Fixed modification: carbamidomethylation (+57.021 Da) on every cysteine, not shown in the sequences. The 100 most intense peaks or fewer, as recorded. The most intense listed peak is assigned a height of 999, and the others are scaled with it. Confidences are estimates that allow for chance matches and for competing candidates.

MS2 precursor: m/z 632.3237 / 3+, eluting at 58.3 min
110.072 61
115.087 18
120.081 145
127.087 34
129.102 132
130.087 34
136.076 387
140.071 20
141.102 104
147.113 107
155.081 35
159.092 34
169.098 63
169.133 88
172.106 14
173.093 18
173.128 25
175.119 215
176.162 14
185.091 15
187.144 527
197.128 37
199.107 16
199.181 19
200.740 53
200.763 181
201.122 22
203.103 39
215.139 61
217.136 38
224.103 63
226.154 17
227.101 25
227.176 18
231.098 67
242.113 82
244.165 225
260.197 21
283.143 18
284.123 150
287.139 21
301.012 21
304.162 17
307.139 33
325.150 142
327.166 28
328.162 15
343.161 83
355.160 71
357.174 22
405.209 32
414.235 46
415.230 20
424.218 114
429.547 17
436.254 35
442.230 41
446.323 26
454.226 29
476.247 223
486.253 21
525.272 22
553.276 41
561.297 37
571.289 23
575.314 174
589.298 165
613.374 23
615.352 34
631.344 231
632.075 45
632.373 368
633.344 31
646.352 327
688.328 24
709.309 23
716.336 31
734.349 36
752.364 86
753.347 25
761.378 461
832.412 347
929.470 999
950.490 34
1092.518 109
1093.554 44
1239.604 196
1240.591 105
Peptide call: TIPGSTVFYPADAVATER - very high
Modified residues: none
Chemical formula: C85H131N21O28
Intensity explained: 63%
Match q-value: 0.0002
Protein match: transketolase (550804, A0A7M7R943)
Position in protein: 444-461
Neutral mass: 1893.949 Da
Order taken from the database: T1-I2, P3-V7, F8-Y9
Assigned peaks: 929.470: y(9), 187.144: a(2), 761.378: y(7), 136.076: imm Y, 832.412: y(8), 646.352: y(6), 476.247: y(4), 175.119: y(1), 1239.604: y(11), 575.314: y(5), 589.298: internal PGSTVF, 284.123: internal PAD, 120.081: imm F, 141.102: internal PA-28, 343.161: internal PGST, 242.113: internal PGS, 355.160: internal PADA, 231.098: internal TE, 224.103: internal PGS-18, 169.098: internal PA, 215.139: b(2), 442.230: internal PGSTV, 203.103: internal TE-28, 197.128: b(2)-18, 155.081: internal PG, 127.087: internal PG-28, 405.209: y(3), 454.226: internal PADAV, 173.128: internal TV-28, 201.122: internal TV, 357.174: internal ADAV, 287.139: y(2)-17, 173.093: internal AT, 304.162: y(2)

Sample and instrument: The sample derives from Apis mellifera. Proteins were proteolysed with trypsin. Note that the instrument was Q Exactive.